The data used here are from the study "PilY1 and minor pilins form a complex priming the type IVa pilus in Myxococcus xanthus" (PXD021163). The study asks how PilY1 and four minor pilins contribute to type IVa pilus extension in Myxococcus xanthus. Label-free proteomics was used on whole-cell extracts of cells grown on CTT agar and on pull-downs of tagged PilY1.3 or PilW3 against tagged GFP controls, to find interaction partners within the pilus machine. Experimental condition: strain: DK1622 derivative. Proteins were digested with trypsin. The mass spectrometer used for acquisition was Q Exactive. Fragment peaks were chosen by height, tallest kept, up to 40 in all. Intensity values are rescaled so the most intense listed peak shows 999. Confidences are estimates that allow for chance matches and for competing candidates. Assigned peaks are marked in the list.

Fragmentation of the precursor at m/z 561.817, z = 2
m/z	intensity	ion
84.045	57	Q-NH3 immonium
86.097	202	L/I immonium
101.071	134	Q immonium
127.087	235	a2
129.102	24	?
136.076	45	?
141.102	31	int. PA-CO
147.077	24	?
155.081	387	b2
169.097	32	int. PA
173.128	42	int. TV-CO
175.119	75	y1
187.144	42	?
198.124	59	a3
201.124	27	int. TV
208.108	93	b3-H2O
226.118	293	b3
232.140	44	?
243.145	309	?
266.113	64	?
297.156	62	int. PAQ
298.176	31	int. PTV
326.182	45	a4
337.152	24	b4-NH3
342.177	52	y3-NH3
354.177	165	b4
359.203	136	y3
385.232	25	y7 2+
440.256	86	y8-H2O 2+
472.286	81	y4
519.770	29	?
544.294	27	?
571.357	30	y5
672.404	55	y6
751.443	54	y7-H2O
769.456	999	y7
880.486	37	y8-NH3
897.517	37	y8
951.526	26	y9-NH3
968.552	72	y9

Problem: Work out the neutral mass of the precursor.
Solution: Multiplying (m/z − 1.00728) by 2 gives a neutral mass of 1121.619 Da.

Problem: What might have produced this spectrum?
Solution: GPAQPTVLPSR
Confidence in the match: 99%

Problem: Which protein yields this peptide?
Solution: Ig-like domain-containing protein (MXAN_4439, Q1D413), residues 457 to 467.

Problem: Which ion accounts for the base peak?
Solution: Ion y7 is the peak at m/z 769.456: the last 7 residues (PTVLPSR), charge 1+.

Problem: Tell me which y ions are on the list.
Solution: y1, y3, y4, y5, y6, y7, y8 and y9.